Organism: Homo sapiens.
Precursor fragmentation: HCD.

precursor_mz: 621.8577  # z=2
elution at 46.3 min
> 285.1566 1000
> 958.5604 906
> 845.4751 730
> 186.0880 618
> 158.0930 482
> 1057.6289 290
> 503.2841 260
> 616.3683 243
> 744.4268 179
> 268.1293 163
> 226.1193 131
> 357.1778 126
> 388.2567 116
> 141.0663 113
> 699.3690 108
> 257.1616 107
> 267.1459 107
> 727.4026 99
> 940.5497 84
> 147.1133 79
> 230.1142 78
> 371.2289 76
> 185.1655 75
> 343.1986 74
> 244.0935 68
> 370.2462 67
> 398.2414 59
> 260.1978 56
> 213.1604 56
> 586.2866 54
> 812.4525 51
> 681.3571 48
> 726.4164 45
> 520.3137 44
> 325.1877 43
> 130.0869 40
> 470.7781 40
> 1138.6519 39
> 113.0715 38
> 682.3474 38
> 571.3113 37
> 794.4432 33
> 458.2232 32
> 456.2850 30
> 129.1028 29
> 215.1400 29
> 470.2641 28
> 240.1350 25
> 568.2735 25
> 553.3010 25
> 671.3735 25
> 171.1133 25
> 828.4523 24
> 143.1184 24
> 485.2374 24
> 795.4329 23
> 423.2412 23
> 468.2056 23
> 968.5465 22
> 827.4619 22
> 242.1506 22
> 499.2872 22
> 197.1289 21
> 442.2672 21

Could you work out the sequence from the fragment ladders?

The precursor is at m/z 621.8577, its charge is 2+, and its neutral mass is 1241.701 Da.

y series, reading in from the C-terminus, initial value water plus a proton (19.018):
y1 147.1133: +128.0955 = K
y2 260.1978: +113.0845 = L/I
y3 388.2567: +128.0589 = Q
y4 503.2841: +115.0274 = D
y5 616.3683: +113.0842 = L/I
y6 744.4268: +128.0585 = Q
y7 845.4751: +101.0483 = T
y8 958.5604: +113.0853 = L/I
y9 1057.6289: +99.0685 = V
MH+ exceeds the last y ion by 185.08, corresponding to a gap, perhaps A + N, or G + Q

The b ions, taken from the N-terminus, build up from a proton (1.007):
b2 186.0880: +185.0807 = a gap, perhaps A + N, or G + Q
b3 285.1566: +99.0686 = V
b4 398.2414: +113.0848 = L/I
b5 499.2872: +101.0458 = T

Partial sequence: [185.0807]VLTQLDQLK. L = Leu or Ile.

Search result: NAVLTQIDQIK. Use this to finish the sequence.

NA weighs 185.080, for the gap of 185.0807.
Calculated mass 1241.698 Da; observed 1241.701 Da.

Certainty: 99%
Interpreted peaks: b3+ = 285.1566, y8+ = 958.5604, y7+ = 845.4751, b2+ = 186.0880, a2+ = 158.0930, y9+ = 1057.6289, y4+ = 503.2841, y5+ = 616.3683, y6+ = 744.4268, b3-NH3+ = 268.1293, internal-QID = 357.1778, y3+ = 388.2567, a3+ = 257.1616, b3-H2O+ = 267.1459, y6-NH3+ = 727.4026, y8-H2O+ = 940.5497, y1+ = 147.1133, internal-TQ = 230.1142, y3-NH3+ = 371.2289, internal-VL-CO = 185.1655, internal-LTQ = 343.1986, internal-DQ = 244.0935, y3-H2O+ = 370.2462, b4+ = 398.2414, y2+ = 260.1978, internal-VL = 213.1604, y6-H2O+ = 726.4164, y9-H2O++ = 520.3137, internal-LTQ-H2O = 325.1877, y1-NH3+ = 130.0869, y8-H2O++ = 470.7781, internal-TQID = 458.2232, internal-LTQI = 456.2850, y1-H2O+ = 129.1028, internal-LT = 215.1400, internal-IDQI = 470.2641, internal-AV = 171.1133, y7-NH3+ = 828.4523, internal-AV-CO = 143.1184, internal-QIDQ = 485.2374, y7++ = 423.2412, y7-H2O+ = 827.4619, internal-QI = 242.1506, b5+ = 499.2872, internal-LT-H2O = 197.1289, internal-VLTQ = 442.2672